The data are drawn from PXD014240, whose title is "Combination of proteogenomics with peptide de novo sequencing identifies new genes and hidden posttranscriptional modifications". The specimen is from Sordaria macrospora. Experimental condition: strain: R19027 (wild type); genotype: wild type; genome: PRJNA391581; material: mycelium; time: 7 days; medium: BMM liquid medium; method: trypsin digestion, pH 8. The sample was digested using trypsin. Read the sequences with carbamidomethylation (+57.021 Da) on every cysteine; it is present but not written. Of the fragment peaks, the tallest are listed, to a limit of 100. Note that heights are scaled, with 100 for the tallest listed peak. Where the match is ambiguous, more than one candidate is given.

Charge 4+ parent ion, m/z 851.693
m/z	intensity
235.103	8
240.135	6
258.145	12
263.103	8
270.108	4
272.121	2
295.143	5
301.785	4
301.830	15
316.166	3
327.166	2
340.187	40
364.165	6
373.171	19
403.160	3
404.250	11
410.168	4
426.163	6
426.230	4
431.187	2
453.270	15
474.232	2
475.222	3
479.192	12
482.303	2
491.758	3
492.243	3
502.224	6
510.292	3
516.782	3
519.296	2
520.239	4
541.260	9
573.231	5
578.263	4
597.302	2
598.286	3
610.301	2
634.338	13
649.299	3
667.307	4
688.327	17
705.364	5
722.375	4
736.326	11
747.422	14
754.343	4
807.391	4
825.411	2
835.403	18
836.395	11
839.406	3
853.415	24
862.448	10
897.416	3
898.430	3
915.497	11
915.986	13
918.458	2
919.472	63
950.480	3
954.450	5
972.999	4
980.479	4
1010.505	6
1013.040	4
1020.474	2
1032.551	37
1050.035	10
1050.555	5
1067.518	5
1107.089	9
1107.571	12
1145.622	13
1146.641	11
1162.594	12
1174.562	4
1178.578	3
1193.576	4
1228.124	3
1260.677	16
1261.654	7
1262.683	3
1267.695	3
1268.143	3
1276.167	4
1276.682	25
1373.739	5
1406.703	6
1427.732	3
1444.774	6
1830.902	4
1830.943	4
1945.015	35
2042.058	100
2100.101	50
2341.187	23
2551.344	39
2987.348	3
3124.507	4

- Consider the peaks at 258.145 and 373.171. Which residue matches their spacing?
  The gap equals 115.026 and corresponds to aspartate (D), which has a residue mass of 115.027.

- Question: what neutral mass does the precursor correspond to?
  3402.743 Da, where the mass equals 4 times (m/z − 1.00728).

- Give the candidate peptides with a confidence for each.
  1) TGVDFFSVPIELGPN[Deamidated]GAEKAIDILGDITEKEK (90%)

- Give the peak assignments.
  b3-H2O+ = 240.135 | b3+ = 258.145 | int(DF) = 263.103 | int(GPN[Deamidated]) = 270.108 | int(GVD) = 272.121 | int(FF) = 295.143 | int(PIE) = 340.187 | b4+ = 373.171 | y3+ = 404.250 | int(DFF) = 410.168 | int(PIEL) = 453.270 | a5+ = 492.243 | b5-H2O+ = 502.224 | int(PIELG) = 510.292 | y9++ = 516.782 | b5+ = 520.239 | y5+ = 634.338 | b6-H2O+ = 649.299 | b6+ = 667.307 | b7-H2O+ = 736.326 | y6+ = 747.422 | b7+ = 754.343 | a8+ = 825.411 | b8-H2O+ = 835.403 | b8+ = 853.415 | y7+ = 862.448 | y17++ = 915.497 | y8+ = 919.472 | b9+ = 950.480 | y18++ = 972.999 | b19++ = 980.479 | y19-NH3++ = 1013.040 | y9+ = 1032.551 | y20++ = 1050.035 | y10+ = 1145.622 | y22-NH3++ = 1162.594 | b11-H2O+ = 1174.562 | y11+ = 1260.677 | y24++ = 1276.167 | y12+ = 1373.739 | b28-NH3++ = 1427.732 | y13+ = 1444.774 | y18+ = 1945.015 | y19+ = 2042.058 | y22+ = 2341.187 | y24+ = 2551.344

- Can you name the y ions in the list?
  y3, y5, y6, y7, y8, y9, y10, y11, y12, y13, y17, y18, y19, y20, y22 and y24.